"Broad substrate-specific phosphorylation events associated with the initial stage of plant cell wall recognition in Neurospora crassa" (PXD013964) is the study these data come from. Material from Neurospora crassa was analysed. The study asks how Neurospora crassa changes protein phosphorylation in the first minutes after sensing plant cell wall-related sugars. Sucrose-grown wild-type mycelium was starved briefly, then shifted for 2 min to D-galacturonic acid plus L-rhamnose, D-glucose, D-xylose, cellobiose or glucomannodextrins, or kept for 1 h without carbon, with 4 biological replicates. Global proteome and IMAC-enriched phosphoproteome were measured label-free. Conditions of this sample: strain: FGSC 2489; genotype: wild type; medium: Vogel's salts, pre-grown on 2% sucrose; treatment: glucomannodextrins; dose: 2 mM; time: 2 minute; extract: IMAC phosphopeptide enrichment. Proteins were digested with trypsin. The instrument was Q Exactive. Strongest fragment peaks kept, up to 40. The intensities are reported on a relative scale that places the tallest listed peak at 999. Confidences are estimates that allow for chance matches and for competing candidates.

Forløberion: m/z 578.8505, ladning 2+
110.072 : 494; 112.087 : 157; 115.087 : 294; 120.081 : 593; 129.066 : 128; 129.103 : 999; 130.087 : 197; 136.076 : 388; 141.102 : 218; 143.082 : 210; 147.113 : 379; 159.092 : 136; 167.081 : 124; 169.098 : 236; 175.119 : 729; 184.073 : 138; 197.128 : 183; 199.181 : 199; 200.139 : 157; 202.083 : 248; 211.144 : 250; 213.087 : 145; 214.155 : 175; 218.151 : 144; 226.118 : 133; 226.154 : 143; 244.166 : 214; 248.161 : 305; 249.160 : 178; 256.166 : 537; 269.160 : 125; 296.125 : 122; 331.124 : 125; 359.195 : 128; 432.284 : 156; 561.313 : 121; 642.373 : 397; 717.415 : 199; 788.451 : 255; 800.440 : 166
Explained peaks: a_2 115.09 | y_1-H2O 129.10 | y_1-NH3 130.09 | b_2 143.08 | y_1 147.11 | y_2-H2O 200.14 | y_2 218.15 | b_3 256.17 | y_4 432.28 | y_7 717.42 | y_8 788.45
Best candidate: AALLAGVETLAK
Probability: 0.99
Competing matches: -
Monoisotopic mass: 1155.6863 Da; Mass error: +0.1 ppm; Share of listed intensity explained: 34%; Bonds covered: 7 of 11; Protein match: Heat shock protein 60 (hsp60, Q1K566); Neutral mass: 1155.686 Da; Stretches of unproven order: G6-E8, T9-L10